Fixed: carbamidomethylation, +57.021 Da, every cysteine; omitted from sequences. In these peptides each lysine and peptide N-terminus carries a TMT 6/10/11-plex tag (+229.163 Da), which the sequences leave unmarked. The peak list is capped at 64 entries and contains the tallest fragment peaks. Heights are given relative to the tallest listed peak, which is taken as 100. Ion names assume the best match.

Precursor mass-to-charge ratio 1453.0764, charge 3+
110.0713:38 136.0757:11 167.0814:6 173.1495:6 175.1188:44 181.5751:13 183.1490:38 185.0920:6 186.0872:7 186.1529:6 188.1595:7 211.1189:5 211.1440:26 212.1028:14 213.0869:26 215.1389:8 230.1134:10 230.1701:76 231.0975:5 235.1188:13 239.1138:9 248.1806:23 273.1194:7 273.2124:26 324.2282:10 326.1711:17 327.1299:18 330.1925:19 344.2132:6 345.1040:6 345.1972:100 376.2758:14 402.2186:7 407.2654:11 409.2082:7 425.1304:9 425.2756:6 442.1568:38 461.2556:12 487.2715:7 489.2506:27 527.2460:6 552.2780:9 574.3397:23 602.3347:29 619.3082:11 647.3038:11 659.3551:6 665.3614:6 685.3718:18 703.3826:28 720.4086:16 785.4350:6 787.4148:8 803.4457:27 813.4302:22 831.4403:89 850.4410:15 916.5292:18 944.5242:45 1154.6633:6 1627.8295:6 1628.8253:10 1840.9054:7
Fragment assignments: 110.0713 imm H, 136.0757 imm Y, 175.1188 y1, 183.1490 int(IP-CO), 185.0920 int(PD-CO), 186.0872 int(GQ), 211.1189 int(TH-CO), 211.1440 int(IP), 212.1028 int(PN), 213.0869 int(PD), 215.1389 int(IT), 230.1134 int(TQ), 230.1701 cleaved tag, 231.0975 int(TE), 235.1188 int(HP), 239.1138 int(TH), 273.1194 y2-NH3, 324.2282 int(IPI), 326.1711 int(IPD), 327.1299 int(PND), 345.1040 int(NDD), 345.1972 b1, 402.2186 b2, 425.2756 int(PILT), 442.1568 int(PNDD), 461.2556 a3, 489.2506 b3, 552.2780 y4, 574.3397 a4, 602.3347 b4, 647.3038 int(PDLTGY), 665.3614 y5, 685.3718 b5-H2O, 703.3826 b5, 803.4457 a6, 813.4302 b6-H2O, 831.4403 b6, 850.4410 y7, 916.5292 a7, 944.5242 b7, 1154.6633 b9, 1627.8295 y14, 1628.8253 y14 13C
Rank 1: N[Deamidated]GSITQIPILTM[Oxidation]PNDDITHPIPDLTGYITEGQIYVDR 80%

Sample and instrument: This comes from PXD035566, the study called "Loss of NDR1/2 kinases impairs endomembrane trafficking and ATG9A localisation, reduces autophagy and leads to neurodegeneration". Derived from Mus musculus. Conditions of this sample: strain: C57BL/6J background; material: hippocampus; time: postnatal day 20; extract: total proteome (phospho-enrichment flow-through), high-pH reversed-phase fraction; tmt mix: 5 control and 5 Ndr1/2 double knockout hippocampi; fraction: high-pH fraction 4. The proteins were cleaved with trypsin. Note that the data were acquired on Orbitrap Eclipse with HCD fragmentation.